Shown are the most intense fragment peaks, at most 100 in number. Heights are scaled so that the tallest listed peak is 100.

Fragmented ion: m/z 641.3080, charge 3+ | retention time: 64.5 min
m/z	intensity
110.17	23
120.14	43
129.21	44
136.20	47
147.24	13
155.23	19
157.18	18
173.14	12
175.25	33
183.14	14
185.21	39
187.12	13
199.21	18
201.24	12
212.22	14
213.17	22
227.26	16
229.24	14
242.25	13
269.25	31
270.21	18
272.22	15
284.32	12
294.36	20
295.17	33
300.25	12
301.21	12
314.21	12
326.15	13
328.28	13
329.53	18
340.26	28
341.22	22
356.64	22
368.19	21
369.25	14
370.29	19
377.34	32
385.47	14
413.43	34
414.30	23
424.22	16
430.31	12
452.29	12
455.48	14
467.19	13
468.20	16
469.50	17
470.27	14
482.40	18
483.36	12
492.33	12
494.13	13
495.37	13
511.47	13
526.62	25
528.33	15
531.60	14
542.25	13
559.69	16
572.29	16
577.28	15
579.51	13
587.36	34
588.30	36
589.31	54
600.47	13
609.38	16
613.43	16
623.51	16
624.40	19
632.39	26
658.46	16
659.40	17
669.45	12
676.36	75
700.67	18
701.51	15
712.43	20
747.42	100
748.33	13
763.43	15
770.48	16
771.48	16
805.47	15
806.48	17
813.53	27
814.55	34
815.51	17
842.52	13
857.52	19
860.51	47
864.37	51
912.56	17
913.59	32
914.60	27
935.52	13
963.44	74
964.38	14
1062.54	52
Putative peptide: [Delta:H(2)C(2)]-KGEM[Oxidation]NFDVVIASPDAMR, speculative, 30%
Neutral mass: 1920.902 Da
Fragment annotation: y1 +R (175.25) | y3 +AM (377.34) | y4 +D (492.33) | y5 +P (589.31) | y5^2 (295.17) | y6 +S (676.36) | y7 +A (747.42) | y8 +I (860.51) | y11^2 +DVV (587.36) | b1 +[Delta:H(2)C(2)]-K (155.23) | b2 +G (212.22) | b7 (864.37) | b8 +V (963.44) | b8^2 (482.40) | b9 +V (1062.54) | b10^2 +I (588.30) | y1-H2O (157.18) | y5-NH3 (572.29) | imm. F (120.14) | y7 iso1 (748.33) | b8 iso1 (964.38)

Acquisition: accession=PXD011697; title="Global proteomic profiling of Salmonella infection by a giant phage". Protein cleavage by trypsin. For these measurements the instrument was Orbitrap Fusion Lumos. Expect fragment mass errors of up to 0.5 m/z.